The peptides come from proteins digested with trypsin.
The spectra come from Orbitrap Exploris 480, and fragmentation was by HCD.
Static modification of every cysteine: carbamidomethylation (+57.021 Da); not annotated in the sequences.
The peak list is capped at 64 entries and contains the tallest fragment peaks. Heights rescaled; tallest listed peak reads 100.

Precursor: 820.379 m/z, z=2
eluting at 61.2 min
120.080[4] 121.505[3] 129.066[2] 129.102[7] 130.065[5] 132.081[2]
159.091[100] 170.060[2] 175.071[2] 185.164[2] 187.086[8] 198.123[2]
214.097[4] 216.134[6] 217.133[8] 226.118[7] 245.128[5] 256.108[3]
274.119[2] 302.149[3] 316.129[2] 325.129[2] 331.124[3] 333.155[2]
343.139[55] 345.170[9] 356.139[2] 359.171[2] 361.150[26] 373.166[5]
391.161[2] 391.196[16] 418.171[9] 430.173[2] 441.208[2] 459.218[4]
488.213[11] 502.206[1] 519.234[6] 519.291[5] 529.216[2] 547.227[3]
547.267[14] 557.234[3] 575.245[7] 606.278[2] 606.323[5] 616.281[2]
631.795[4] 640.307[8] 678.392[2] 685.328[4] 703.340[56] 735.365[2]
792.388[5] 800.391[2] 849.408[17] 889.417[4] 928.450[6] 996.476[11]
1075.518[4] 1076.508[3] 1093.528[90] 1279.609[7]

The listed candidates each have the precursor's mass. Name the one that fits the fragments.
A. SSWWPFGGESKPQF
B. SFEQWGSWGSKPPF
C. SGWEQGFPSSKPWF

A: SSWWPFGGESKPQF.

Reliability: high
Explained peaks: W immonium 159.091; y10 1093.528; b3-H2O 343.139; b3 361.150; y8 849.408; y3 391.196; y10²⁺ 547.267; y9 996.476; internal-PFGGE 488.213; internal-WW-CO 345.170; y11²⁺ 640.307; internal-PF-CO 217.133; internal-PFGGES 575.245; y11 1279.609; internal-PQ 226.118; a4 519.234; internal-SK 216.134; y5 606.323; y4 519.291; internal-PF 245.128; internal-WW 373.166; y7 792.388; y10-H2O 1075.518; F immonium 120.080; y11-NH3²⁺ 631.795; y10-NH3 1076.508; internal-GGES 331.124; b4 547.227; internal-SW-H2O 256.108; internal-PFG 302.149; internal-PFGG 359.171; b4-H2O 529.216; internal-SW 274.119; internal-PQ-CO 198.123; internal-FGGE 391.161; a3 333.155; b2 175.071; b11-H2O²⁺ 616.281; y6 735.365